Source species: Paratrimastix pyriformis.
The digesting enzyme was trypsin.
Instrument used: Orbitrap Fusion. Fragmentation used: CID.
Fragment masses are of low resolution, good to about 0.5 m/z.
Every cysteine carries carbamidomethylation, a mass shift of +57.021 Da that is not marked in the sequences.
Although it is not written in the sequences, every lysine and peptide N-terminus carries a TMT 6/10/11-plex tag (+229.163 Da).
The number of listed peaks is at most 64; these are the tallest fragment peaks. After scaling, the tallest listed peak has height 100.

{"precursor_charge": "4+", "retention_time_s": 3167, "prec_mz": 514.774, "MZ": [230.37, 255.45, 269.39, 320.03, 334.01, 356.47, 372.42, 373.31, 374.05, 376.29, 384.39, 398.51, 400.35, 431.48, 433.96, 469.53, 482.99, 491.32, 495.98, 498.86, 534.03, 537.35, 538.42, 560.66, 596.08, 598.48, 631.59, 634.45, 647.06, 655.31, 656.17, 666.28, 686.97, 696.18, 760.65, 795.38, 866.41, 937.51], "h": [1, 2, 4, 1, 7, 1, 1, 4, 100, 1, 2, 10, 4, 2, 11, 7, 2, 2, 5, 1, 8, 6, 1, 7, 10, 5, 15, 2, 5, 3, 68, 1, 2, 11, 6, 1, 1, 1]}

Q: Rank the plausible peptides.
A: GIHEEAAEEDVRDK (prob. 0.99)

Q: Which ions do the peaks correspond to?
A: y7+++ or y4++ 374.05; b10++ 656.17; y9++ 631.59; y10++ 696.18; b6++ 433.96; b5++ 398.51; y8++ 596.08; b8++ 534.03; y7++ 560.66; b7++ 469.53; b4++ 334.01; b3 537.35; y11++ 760.65; b10-H2O++ 647.06; b9++ 598.48; y6++ 495.98; b2 400.35; b3++ 269.39; y5++ 431.48; b3 iso1 538.42; b7 937.51

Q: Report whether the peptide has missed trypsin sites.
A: Missed after R12; count 1.

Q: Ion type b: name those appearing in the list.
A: b2, b3, b4, b5, b6, b7, b8, b9 and b10.

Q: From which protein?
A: RNA-binding protein Y14 (PAPYR_4003, A0ABQ8UN98), residues 57 to 70.

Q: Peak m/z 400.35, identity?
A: m/z 400.35 is due to b2, that is, the first 2 residues (GI), charge 1+.